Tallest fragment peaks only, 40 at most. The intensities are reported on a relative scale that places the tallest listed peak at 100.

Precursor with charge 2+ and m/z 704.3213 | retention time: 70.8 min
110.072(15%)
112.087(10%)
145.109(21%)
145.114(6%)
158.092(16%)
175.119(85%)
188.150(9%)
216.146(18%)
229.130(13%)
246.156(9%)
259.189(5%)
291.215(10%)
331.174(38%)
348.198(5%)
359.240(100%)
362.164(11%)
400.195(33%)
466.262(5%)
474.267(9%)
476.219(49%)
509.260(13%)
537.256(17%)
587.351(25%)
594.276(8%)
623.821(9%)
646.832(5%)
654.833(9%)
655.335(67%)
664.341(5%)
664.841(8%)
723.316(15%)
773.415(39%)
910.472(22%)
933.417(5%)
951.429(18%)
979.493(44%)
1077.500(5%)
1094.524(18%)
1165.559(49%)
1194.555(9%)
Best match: [iTRAQ4plex]-ADS[Phospho]HGELDLAR
Probability correct: 99%
Molecular formula: C52[13C]3H91N17[15N]O23P | Theoretical neutral mass: 1406.6313 Da | Intensity explained: 83% | Bond coverage: 9 of 10 | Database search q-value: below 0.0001
Annotation: 359.240 = y3; 175.119 = y1; 655.335 = parent-H3PO4^2; 476.219 = b8-H3PO4^2; 979.493 = y9-H3PO4; 773.415 = y7; 331.174 = b2; 400.195 = b3-H3PO4; 587.351 = y5; 910.472 = y8; 145.109 = cleaved tag; 1094.524 = y10-H3PO4; 951.429 = b8-H3PO4; 216.146 = b1; 537.256 = b4-H3PO4; 158.092 = y1-NH3; 723.316 = b6-H3PO4; 110.072 = immonium H; 229.130 = y2-NH3; 362.164 = b6-H3PO4^2; 112.087 = immonium R-NH3; 188.150 = a1; 246.156 = y2; 474.267 = y4; 594.276 = b5-H3PO4

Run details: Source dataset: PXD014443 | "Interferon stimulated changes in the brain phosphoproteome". Organism: Mus musculus. The sample: material: primary astrocytes; extract: singly phosphorylated peptides; fraction: 2. Protease for the digest: trypsin. Instrument: Q Exactive.